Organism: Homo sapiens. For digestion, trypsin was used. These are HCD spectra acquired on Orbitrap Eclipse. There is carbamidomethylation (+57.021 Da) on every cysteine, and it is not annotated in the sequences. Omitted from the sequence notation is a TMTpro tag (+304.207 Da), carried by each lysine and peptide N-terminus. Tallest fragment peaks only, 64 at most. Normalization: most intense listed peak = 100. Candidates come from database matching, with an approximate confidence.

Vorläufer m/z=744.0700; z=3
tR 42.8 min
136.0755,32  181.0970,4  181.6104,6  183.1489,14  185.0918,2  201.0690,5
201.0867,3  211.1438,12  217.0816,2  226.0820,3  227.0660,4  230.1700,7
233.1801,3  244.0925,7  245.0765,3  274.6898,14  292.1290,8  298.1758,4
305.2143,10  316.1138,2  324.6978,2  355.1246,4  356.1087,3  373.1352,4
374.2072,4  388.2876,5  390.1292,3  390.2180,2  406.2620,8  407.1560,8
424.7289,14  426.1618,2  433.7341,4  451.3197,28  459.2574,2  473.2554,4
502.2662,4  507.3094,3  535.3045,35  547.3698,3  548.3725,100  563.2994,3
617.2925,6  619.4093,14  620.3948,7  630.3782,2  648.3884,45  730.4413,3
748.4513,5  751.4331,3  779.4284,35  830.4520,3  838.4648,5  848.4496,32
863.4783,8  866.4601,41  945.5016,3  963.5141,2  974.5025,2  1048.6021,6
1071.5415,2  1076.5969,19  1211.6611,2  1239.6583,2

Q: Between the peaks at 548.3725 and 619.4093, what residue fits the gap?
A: They sit 71.0368 apart, and that matches alanine (A) (residue mass 71.0371).

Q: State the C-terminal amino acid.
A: Lysine, symbol K.

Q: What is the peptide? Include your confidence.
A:
1) TEIMSPLYQDEAPK (confidence 0.99)

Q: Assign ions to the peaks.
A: {"136.08": "immonium Y", "183.15": "internal-PL-CO", "185.09": "internal-SP", "201.09": "internal-EA", "211.14": "internal-PL", "217.08": "internal-DE-CO", "227.07": "internal-DE-H2O", "244.09": "internal-QD", "245.08": "internal-DE", "274.69": "y2 2+", "292.13": "internal-YQ", "298.18": "internal-SPL", "305.21": "intact tag", "316.11": "internal-DEA", "355.12": "internal-QDE-H2O", "373.14": "internal-QDE", "374.21": "internal-PLY", "406.26": "b1", "407.16": "internal-YQD", "451.32": "y1", "502.27": "internal-PLYQ", "507.31": "a2", "535.30": "b2", "548.37": "y2", "617.29": "internal-PLYQD", "619.41": "y3", "620.39": "a3", "630.38": "b3-H2O", "648.39": "b3", "730.44": "y4-H2O", "748.45": "y4", "751.43": "a4", "779.43": "b4", "838.46": "a5", "848.45": "y12 2+", "863.48": "y5", "866.46": "b5", "945.50": "b6-H2O", "963.51": "b6", "974.50": "y6-NH3", "1048.60": "a7", "1076.60": "b7", "1211.66": "a8", "1239.66": "b8"}

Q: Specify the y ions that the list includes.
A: y1, y2, y3, y4, y5 and y12.

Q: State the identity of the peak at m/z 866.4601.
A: m/z 866.4601 corresponds to b5, i.e. the first 5 residues (TEIMS), charge 1+.